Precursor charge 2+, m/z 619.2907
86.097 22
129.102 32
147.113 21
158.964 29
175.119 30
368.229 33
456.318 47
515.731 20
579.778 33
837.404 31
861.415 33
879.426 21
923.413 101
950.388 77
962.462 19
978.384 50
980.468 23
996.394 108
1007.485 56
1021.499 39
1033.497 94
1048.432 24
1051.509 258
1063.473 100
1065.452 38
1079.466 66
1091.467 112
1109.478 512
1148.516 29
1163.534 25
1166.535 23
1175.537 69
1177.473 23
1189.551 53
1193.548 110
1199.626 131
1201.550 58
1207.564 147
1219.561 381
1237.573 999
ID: none found
Observed mass: 1236.567 Da

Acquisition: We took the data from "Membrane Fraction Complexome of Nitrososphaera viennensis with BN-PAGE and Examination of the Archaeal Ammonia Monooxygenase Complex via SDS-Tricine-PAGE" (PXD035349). The sample analysed here came from Nitrososphaera viennensis EN76. Experimental condition: strain: EN76; material: membrane fraction; medium: freshwater medium with ammonium chloride and pyruvate; setting: continuous bioreactor culture; extract: n-dodecyl-beta-D-maltoside solubilised membrane proteins, gel bands. Proteins were cut into peptides with trypsin. The instrument used was Q Exactive HF. Peaks come from MaxQuant's processed lists, in which most multiply charged fragments are given as 1+.